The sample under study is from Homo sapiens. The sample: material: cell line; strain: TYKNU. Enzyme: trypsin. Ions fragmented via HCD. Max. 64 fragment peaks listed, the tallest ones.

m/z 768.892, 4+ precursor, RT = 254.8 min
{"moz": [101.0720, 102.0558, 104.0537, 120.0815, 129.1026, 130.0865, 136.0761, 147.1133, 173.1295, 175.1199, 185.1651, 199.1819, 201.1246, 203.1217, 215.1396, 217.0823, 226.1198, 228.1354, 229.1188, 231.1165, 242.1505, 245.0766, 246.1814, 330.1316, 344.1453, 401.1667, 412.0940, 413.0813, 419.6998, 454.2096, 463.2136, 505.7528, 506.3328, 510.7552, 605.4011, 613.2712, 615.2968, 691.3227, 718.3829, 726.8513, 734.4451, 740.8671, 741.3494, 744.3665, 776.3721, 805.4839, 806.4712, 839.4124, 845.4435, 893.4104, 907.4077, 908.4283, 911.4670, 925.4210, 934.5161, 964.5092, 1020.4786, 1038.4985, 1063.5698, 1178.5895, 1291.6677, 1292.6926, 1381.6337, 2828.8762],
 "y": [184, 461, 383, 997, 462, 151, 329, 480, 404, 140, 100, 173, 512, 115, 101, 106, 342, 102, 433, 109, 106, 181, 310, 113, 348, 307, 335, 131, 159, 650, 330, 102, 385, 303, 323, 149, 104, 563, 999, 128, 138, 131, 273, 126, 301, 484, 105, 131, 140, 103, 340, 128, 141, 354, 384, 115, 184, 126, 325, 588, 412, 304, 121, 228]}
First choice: VMAHSSPQSILDDVAMVLDEEAEVFIVK
Reliability: 99%
Modified residues: none
Explained intensity: 74%
Cleavages seen: 18 of 27
Organism: Homo sapiens
Residues whose order the peaks leave open: V1-M2, A3-S6, P7-Q8, L11-D13, M16-V17, F25-I26
Peaks accounted for: 101.0720 -> Imm-Q | 102.0558 -> Imm-E | 104.0537 -> Imm-M | 120.0815 -> Imm-F | 129.1026 -> y1-H2O | 130.0865 -> y1-NH3 | 147.1133 -> y1 | 173.1295 -> internal SI-CO | 201.1246 -> internal SI | 203.1217 -> a2 | 217.0823 -> internal DE-CO | 226.1198 -> internal PQ | 229.1188 -> internal LD | 231.1165 -> b2 | 245.0766 -> internal DE | 246.1814 -> y2 | 330.1316 -> internal DDV | 344.1453 -> internal LDD | 401.1667 -> internal DDVA | 419.6998 -> b8++ | 454.2096 -> b9-H2O++ | 463.2136 -> b9++ | 506.3328 -> y4 | 510.7552 -> b10-H2O++ | 605.4011 -> y5 | 613.2712 -> b6 | 691.3227 -> b13++ | 734.4451 -> y6 | 740.8671 -> b14++ | 776.3721 -> b15++ | 805.4839 -> y7 | 907.4077 -> b9-H2O | 925.4210 -> b9 | 934.5161 -> y8 | 1020.4786 -> b10-H2O | 1038.4985 -> b10 | 1063.5698 -> y9 | 1178.5895 -> y10 | 1291.6677 -> y11 | 1381.6337 -> b13